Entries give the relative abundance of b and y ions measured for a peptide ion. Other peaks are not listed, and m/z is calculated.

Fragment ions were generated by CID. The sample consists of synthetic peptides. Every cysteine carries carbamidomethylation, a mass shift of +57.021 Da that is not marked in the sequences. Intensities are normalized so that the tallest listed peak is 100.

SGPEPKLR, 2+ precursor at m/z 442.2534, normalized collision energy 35
  145.061 , 1 (b2)
  175.119 , 5 (y1)
  242.114 , 5 (b3)
  257.179 , 3 (y4++)
  288.203 , 3 (y2)
  370.227 , 59 (y6++)
  371.156 , 24 (b4)
  398.737 , 28 (y7++)
  416.298 , 4 (y3)
  513.351 , 100 (y4)
  642.393 , 7 (y5)
  709.388 , 3 (b7)
  739.446 , 6 (y6)

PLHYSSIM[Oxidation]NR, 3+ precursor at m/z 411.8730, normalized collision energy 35
  175.119 , 2 (y1)
  211.144 , 2 (b2)
  218.602 , 3 (y3++)
  256.137 , 5 (b4++)
  275.144 , 10 (y4++)
  289.162 , 10 (y2)
  299.653 , 34 (b5++)
  318.660 , 5 (y5++)
  343.169 , 6 (b6++)
  348.203 , 14 (b3)
  362.176 , 4 (y6++)
  399.711 , 100 (b7++)
  436.197 , 59 (y3)
  443.708 , 6 (y7++)
  473.229 , 4 (b8++)
  511.266 , 4 (b4)
  512.237 , 5 (y8++)
  530.250 , 1 (b9++)
  549.281 , 13 (y4)
  568.779 , 7 (y9++)
  598.298 , 4 (b5)
  636.313 , 21 (y5)
  685.330 , 14 (b6)
  723.345 , 5 (y6)
  798.414 , 1 (b7)

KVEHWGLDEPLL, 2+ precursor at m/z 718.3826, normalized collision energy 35
  245.186 , 4 (y2)
  342.239 , 19 (y3)
  357.213 , 2 (b3)
  471.281 , 5 (y4)
  483.246 , 8 (b8++)
  494.272 , 10 (b4)
  547.767 , 4 (b9++)
  586.308 , 2 (y5)
  596.293 , 22 (b10++)
  652.835 , 100 (b11++)
  654.335 , 4 (y11++)
  680.352 , 13 (b5)
  699.392 , 2 (y6)
  737.373 , 2 (b6)
  756.414 , 5 (y7)
  850.457 , 10 (b7)
  942.493 , 9 (y8)
  965.484 , 24 (b8)
  1079.552 , 5 (y9)
  1094.526 , 42 (b9)
  1208.595 , 2 (y10)
  1307.663 , 2 (y11)

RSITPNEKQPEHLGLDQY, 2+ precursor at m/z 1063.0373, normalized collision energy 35
  458.272 , 4 (b4)
  536.259 , 3 (y9++)
  595.272 , 1 (y5)
  664.336 , 1 (y11++)
  669.368 , 3 (b6)
  708.356 , 5 (y6)
  709.363 , 4 (b12++)
  765.905 , 13 (b13++)
  785.878 , 2 (y13++)
  794.416 , 6 (b14++)
  798.410 , 16 (b7)
  845.415 , 14 (y7)
  850.958 , 13 (b15++)
  908.471 , 100 (b16++)
  926.505 , 20 (b8)
  972.500 , 17 (b17++)
  974.458 , 2 (y8)
  984.987 , 1 (y17++)
  1054.564 , 15 (b9)
  1071.510 , 14 (y9)
  1280.659 , 16 (b11)
  1327.664 , 8 (y11)
  1417.718 , 14 (b12)
  1456.707 , 1 (y12)
  1530.802 , 7 (b13)
  1667.802 , 6 (y14)
  1768.850 , 2 (y15)

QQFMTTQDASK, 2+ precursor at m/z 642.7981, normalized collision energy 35
  234.145 , 6 (y2)
  305.182 , 6 (y3)
  375.685 , 6 (y7++)
  420.209 , 17 (y4)
  514.740 , 22 (y9++)
  548.267 , 17 (y5)
  649.315 , 39 (y6)
  750.363 , 100 (y7)
  881.403 , 33 (y8)
  1028.472 , 28 (y9)

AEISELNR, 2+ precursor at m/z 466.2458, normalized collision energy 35
  175.119 , 4 (y1)
  201.087 , 55 (b2)
  289.162 , 13 (y2)
  314.171 , 24 (b3)
  366.206 , 39 (y6++)
  401.203 , 10 (b4)
  402.246 , 30 (y3)
  430.727 , 4 (y7++)
  530.246 , 11 (b5)
  531.289 , 23 (y4)
  618.321 , 100 (y5)
  643.330 , 8 (b6)
  731.405 , 98 (y6)
  757.373 , 3 (b7)

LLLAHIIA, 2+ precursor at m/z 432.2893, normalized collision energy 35
  203.139 , 4 (y2)
  227.175 , 44 (b2)
  319.205 , 26 (y6++)
  331.223 , 5 (b6++)
  340.259 , 5 (b3)
  375.747 , 5 (y7++)
  387.765 , 70 (b7++)
  411.297 , 3 (b4)
  453.282 , 3 (y4)
  524.319 , 13 (y5)
  548.355 , 12 (b5)
  637.403 , 100 (y6)
  661.440 , 26 (b6)
  750.487 , 5 (y7)
  774.524 , 22 (b7)

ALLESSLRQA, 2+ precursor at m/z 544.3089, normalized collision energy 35
  185.128 , 14 (b2)
  218.114 , 25 (y2)
  298.213 , 19 (b3)
  374.215 , 39 (y3)
  395.706 , 1 (y7++)
  427.255 , 33 (b4)
  435.756 , 15 (b8++)
  452.248 , 73 (y8++)
  487.299 , 26 (y4)
  499.785 , 92 (b9++)
  508.790 , 5 (y9++)
  514.287 , 15 (b5)
  574.331 , 27 (y5)
  601.319 , 11 (b6)
  661.363 , 63 (y6)
  714.403 , 13 (b7)
  790.405 , 45 (y7)
  870.504 , 100 (b8)
  903.489 , 27 (y8)

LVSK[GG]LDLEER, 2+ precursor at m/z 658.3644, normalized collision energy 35
  213.160 , 3 (b2)
  300.192 , 1 (b3)
  304.162 , 14 (y2)
  433.204 , 11 (y3)
  508.772 , 8 (y7++)
  542.330 , 7 (b4)
  546.288 , 18 (y4)
  552.288 , 100 (y8++)
  601.822 , 14 (y9++)
  661.315 , 3 (y5)
  770.441 , 7 (b6)
  774.399 , 36 (y6)
  883.525 , 6 (b7)
  1012.567 , 7 (b8)
  1016.537 , 5 (y7)
  1103.569 , 24 (y8)
  1141.610 , 3 (b9)

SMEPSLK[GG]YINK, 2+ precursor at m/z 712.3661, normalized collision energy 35
  219.080 , 4 (b2)
  261.156 , 6 (y2)
  348.122 , 7 (b3)
  374.240 , 3 (y3)
  490.282 , 2 (y7++)
  537.303 , 18 (y4)
  538.809 , 100 (y8++)
  603.330 , 10 (y9++)
  645.291 , 4 (b6)
  668.850 , 1 (y10++)
  779.441 , 14 (y5)
  887.429 , 7 (b7)
  892.525 , 4 (y6)
  979.557 , 5 (y7)
  1050.492 , 2 (b8)
  1076.610 , 52 (y8)
  1163.577 , 6 (b9)
  1205.652 , 5 (y9)
  1277.620 , 3 (b10)

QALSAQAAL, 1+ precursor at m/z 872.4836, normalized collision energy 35
  313.187 , 2 (b3)
  400.219 , 4 (b4)
  402.235 , 6 (y4)
  471.256 , 11 (b5)
  560.304 , 11 (y6)
  599.315 , 22 (b6)
  670.352 , 48 (b7)
  673.388 , 15 (y7)
  741.389 , 100 (b8)
  744.425 , 2 (y8)

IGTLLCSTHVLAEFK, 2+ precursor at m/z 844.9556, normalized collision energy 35
  272.160 , 6 (b3)
  294.181 , 18 (y2)
  385.245 , 11 (b4)
  422.240 , 2 (y7++)
  423.224 , 9 (y3)
  472.764 , 4 (y8++)
  492.253 , 2 (b9++)
  494.261 , 20 (y4)
  498.329 , 7 (b5)
  541.787 , 3 (b10++)
  596.295 , 7 (y10++)
  598.329 , 3 (b11++)
  607.345 , 31 (y5)
  633.847 , 10 (b12++)
  652.837 , 14 (y11++)
  658.359 , 10 (b6)
  698.369 , 17 (b13++)
  706.413 , 16 (y6)
  709.379 , 26 (y12++)
  745.391 , 6 (b7)
  759.903 , 25 (y13++)
  771.903 , 13 (b14++)
  788.414 , 23 (y14++)
  944.520 , 22 (y8)
  983.498 , 16 (b9)
  1031.552 , 53 (y9)
  1082.566 , 32 (b10)
  1191.583 , 100 (y10)
  1195.650 , 31 (b11)
  1266.688 , 21 (b12)
  1304.667 , 38 (y11)
  1395.730 , 48 (b13)
  1417.751 , 4 (y12)
  1542.798 , 12 (b14)